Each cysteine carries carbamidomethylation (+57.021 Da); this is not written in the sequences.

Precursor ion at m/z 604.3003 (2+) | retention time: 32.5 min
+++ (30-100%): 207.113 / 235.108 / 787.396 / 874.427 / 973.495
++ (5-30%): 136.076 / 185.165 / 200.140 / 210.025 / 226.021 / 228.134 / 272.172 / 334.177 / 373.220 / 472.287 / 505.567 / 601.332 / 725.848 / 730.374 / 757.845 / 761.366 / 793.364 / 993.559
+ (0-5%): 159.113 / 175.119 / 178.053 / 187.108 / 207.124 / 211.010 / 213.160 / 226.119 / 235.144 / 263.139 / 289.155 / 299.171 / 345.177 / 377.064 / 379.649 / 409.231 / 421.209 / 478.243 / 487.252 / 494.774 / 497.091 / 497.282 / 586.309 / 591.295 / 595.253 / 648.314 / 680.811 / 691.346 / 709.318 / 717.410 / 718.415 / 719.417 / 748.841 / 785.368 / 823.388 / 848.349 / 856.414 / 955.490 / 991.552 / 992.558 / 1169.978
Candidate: AYVSGEEVTPR, 99%
Formula: C52H82N14O19 | Share of listed intensity explained: 67% | From protein: ABC transporter, ATP-binding protein (cbdbA1715, A0A916NZX0) | Residues: 60-70 | Order taken from the database: A1-Y2
Matched peaks: y1 (175.119); y2 (272.172); y3 (373.220); y4 (472.287); y5 (601.332); y6 (730.374); y7 (787.396); y8 (874.427); y9 (973.495); y9^2 (487.252); b2 (235.108); b3 (334.177); b4 (421.209); y8-H2O (856.414); y9-H2O (955.490); y9-H2O^2 (478.243); a2 (207.113); internal-VS-CO (159.113); internal-VS (187.108); internal-YV-CO (235.144); internal-YV (263.139); imm. Y (136.076)

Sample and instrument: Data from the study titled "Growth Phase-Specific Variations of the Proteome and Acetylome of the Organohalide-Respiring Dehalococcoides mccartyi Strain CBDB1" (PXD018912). Species: Dehalococcoides mccartyi CBDB1. The sample: strain: CBDB1; material: cells; medium: carbonate-buffered synthetic medium with acetate, hydrogen and 1,2,3-trichlorobenzene. The sample was digested using trypsin.